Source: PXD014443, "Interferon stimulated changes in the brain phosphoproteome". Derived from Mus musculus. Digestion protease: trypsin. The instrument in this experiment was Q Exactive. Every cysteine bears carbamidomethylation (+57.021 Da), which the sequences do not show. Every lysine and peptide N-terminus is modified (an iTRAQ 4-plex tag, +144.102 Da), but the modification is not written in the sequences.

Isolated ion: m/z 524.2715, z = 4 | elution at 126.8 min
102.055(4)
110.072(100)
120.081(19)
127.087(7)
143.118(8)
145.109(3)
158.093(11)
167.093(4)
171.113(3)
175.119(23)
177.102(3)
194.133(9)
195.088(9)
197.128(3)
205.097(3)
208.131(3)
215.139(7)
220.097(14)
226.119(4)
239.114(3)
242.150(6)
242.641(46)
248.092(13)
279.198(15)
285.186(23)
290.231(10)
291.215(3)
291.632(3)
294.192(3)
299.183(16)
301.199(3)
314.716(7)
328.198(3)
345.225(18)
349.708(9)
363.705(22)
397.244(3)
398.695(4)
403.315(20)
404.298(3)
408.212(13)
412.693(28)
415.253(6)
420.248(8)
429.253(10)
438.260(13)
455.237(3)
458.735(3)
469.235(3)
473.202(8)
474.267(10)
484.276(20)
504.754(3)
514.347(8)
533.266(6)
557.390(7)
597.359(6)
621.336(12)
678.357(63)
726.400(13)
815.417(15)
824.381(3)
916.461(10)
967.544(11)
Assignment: RNS(ph)IEIAGLTHGFEGLR
Reliability: 0.99
Modified residues: phosphorylation on S3
Formula: C85[13C]3H145N27[15N]O29P
Calculated monoisotopic mass: 2093.0541 Da
Mass error: +1.3 ppm
Intensity explained: 74%
Backbone bonds with an ion: 13 of 16
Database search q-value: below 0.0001
Protein match: Tyrosine-protein phosphatase non-receptor type 21 (Ptpn21, Q62136)
Residues: 635-651
Protein's organism: Mus musculus
Labelled peaks:
102.055(4) [imm(E)]
110.072(100) [imm(H)]
120.081(19) [imm(F)]
127.087(7) [unassigned]
143.118(8) [internal GL-CO]
145.109(3) [cleaved tag]
158.093(11) [y1-NH3]
167.093(4) [internal HG-CO]
171.113(3) [internal GL]
175.119(23) [y1]
177.102(3) [internal GF-CO]
194.133(9) [unassigned]
195.088(9) [internal HG]
197.128(3) [internal LT-H2O]
205.097(3) [internal GF]
208.131(3) [b2++]
215.139(7) [internal LT]
220.097(14) [unassigned]
226.119(4) [unassigned]
239.114(3) [internal TH]
242.150(6) [internal IAG]
242.641(46) [b3-H3PO4++]
248.092(13) [unassigned]
279.198(15) [unassigned]
285.186(23) [unassigned]
290.231(10) [unassigned]
291.215(3) [unassigned]
291.632(3) [b3++]
294.192(3) [unassigned]
299.183(16) [b4-H3PO4++]
301.199(3) [unassigned]
314.716(7) [unassigned]
328.198(3) [y3-NH3]
345.225(18) [y3]
349.708(9) [unassigned]
363.705(22) [b5-H3PO4++]
397.244(3) [b2-H2O]
398.695(4) [unassigned]
403.315(20) [unassigned]
404.298(3) [unassigned]
408.212(13) [y7++]
412.693(28) [b5++]
415.253(6) [b2]
420.248(8) [b6-H3PO4++]
429.253(10) [unassigned]
438.260(13) [unassigned]
455.237(3) [unassigned]
458.735(3) [y8++]
469.235(3) [b6++]
473.202(8) [unassigned]
474.267(10) [y4]
484.276(20) [b3-H3PO4]
504.754(3) [b7++]
514.347(8) [unassigned]
533.266(6) [b8++]
557.390(7) [unassigned]
597.359(6) [b4-H3PO4]
621.336(12) [y5]
678.357(63) [y6]
726.400(13) [b5-H3PO4]
815.417(15) [y7]
824.381(3) [b5]
916.461(10) [y8]
967.544(11) [b8-H3PO4]